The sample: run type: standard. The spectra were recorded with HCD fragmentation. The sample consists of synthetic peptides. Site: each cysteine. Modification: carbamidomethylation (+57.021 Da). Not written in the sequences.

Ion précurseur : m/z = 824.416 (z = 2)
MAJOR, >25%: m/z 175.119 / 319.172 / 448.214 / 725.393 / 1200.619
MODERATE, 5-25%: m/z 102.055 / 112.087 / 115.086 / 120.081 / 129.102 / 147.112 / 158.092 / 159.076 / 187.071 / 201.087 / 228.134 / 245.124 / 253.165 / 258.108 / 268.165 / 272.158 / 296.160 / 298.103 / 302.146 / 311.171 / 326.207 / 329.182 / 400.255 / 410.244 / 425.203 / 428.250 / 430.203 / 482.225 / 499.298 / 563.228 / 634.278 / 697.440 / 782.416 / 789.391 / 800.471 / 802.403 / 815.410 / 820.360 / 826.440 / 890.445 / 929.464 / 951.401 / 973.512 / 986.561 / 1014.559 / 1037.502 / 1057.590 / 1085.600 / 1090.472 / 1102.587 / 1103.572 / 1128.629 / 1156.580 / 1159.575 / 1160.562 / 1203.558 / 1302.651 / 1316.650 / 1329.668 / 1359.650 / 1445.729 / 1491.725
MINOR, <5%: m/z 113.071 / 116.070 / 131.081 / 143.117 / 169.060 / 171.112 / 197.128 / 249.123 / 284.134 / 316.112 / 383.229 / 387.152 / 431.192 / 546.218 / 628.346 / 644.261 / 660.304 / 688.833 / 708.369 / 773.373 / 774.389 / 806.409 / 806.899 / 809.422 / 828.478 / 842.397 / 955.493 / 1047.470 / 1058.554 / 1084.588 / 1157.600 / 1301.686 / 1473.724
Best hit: TGLGVIRMWADEGSR
ID confidence: 0.99
Formula: C70H114N22O22S
Matched intensity: 58%
Observed mass: 1646.817 Da
Stretches of unproven order: T1-G2, I6-R7, G13-S14
Ions assigned:
175.119  y1+
319.172  y3+
448.214  y4+
634.278  y6+
820.360  y7+
951.401  y8+
688.833  y12++
159.076  b2+
272.158  b3+
329.182  b4+
428.250  b5+
697.440  b7+
828.478  b8+
1014.559  b9+
1085.600  b10+
1200.619  b11+
1329.668  b12+
1473.724  b14+
158.092  y1-NH3+
245.124  y2-NH3+
302.146  y3-NH3+
430.203  y4-H2O+
431.192  y4-NH3+
546.218  y5-NH3+
1090.472  y9-NH3+
1203.558  y10-NH3+
1359.650  y12-NH3+
311.171  b4-H2O+
410.244  b5-H2O+
131.081  a2+
400.255  a5+
986.561  a9+
1057.590  a10+
1445.729  a14+
815.410  p-H2O++
143.117  internal GL-CO
171.112  internal GL
187.071  internal AD
228.134  internal GLG
298.103  internal ADE-H2O
316.112  internal ADE
102.055  immonium E
112.087  immonium R-NH3